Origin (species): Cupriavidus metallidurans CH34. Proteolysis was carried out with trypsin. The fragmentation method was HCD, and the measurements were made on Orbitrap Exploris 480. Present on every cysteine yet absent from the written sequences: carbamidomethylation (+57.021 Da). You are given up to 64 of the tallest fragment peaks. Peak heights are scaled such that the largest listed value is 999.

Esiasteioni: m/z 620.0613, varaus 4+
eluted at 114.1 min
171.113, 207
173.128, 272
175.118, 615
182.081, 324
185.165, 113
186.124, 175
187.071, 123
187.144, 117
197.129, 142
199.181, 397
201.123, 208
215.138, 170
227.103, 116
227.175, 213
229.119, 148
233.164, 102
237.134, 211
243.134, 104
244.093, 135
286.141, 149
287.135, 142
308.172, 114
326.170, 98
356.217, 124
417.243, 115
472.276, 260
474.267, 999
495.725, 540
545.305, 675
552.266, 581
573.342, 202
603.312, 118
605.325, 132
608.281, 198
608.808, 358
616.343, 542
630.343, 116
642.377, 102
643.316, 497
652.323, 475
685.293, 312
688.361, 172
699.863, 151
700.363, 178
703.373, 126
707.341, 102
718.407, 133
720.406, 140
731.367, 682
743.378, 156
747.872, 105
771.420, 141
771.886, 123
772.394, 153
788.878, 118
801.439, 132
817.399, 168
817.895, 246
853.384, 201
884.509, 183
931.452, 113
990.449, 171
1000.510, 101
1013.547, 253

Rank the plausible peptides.
FIDHGDPAHLLSLCGLDAAGIER - 99%

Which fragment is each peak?
171.113 [internal-GL], 173.128 [internal-LS-CO], 175.118 [y1], 187.071 [internal-DA], 201.123 [internal-LS], 215.138 [internal-IE-CO], 229.119 [internal-ID], 233.164 [a2], 243.134 [internal-IE], 286.141 [internal-GLD], 287.135 [y2-NH3], 417.243 [y3], 474.267 [y4], 495.725 [b9++], 545.305 [y5], 552.266 [b10++], 608.808 [b11++], 616.343 [y6], 643.316 [b12-H2O++], 652.323 [b12++], 685.293 [b6], 699.863 [b13-H2O++], 700.363 [b13-H2O++ M+1], 731.367 [y7], 788.878 [b14++], 817.399 [b15++], 817.895 [b15++ M+1], 853.384 [b8], 931.452 [b17++], 990.449 [b9]
Probably mixed in: ILEIEGLPDLK, 2+, precursor 620.36. Ions: 227.175 [b2], 356.217 [b3], 472.276 [y4], 642.377 [y6], 771.420 [y7], 884.509 [y8], 1013.547 [y9]